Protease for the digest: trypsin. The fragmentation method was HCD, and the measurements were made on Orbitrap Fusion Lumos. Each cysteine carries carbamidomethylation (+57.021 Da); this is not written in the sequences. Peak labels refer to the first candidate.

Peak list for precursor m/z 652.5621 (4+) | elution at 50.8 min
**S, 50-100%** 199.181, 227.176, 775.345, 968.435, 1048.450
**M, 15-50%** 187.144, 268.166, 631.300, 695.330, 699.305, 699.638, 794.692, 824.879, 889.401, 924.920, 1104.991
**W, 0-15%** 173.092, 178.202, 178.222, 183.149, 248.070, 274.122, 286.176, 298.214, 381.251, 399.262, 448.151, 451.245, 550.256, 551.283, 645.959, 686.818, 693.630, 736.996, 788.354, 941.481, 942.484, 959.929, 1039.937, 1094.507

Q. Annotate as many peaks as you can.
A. 451.245 = y7++, 551.283 = y9++, 631.300 = y10++, 695.330 = y11++, 775.345 = y12++, 824.879 = y13++, 550.256 = y13+++, 889.401 = y14++, 924.920 = y15++, 968.435 = y16++, 645.959 = y16+++, 1048.450 = y17++, 699.305 = y17+++, 1104.991 = y18++, 736.996 = y18+++, 227.176 = b2, 298.214 = b3, 399.262 = b4, 686.818 = y11-NH3++, 959.929 = y16-NH3++, 1039.937 = y17-NH3++, 381.251 = b4-H2O, 941.481 = b9-H2O, 199.181 = a2, 173.092 = internal AT, 248.070 = internal CS, 268.166 = internal LAT-H2O, 274.122 = internal LC, 286.176 = internal LAT, 448.151 = internal CSAE, 699.638 = y17+++ 13C, 942.484 = b9-H2O 13C

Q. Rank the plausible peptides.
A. LLATLCSAEVCQCAEGKCPRQR, 99%

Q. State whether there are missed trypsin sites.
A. The chain stayed uncut after K17 and R20, which makes 2.

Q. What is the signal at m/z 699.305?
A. The signal at m/z 699.305 is annotated y17+++: the last 17 residues (CSAEVCQCAEGKCPRQR), charge 3+.

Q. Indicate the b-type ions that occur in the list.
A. b2, b3 and b4.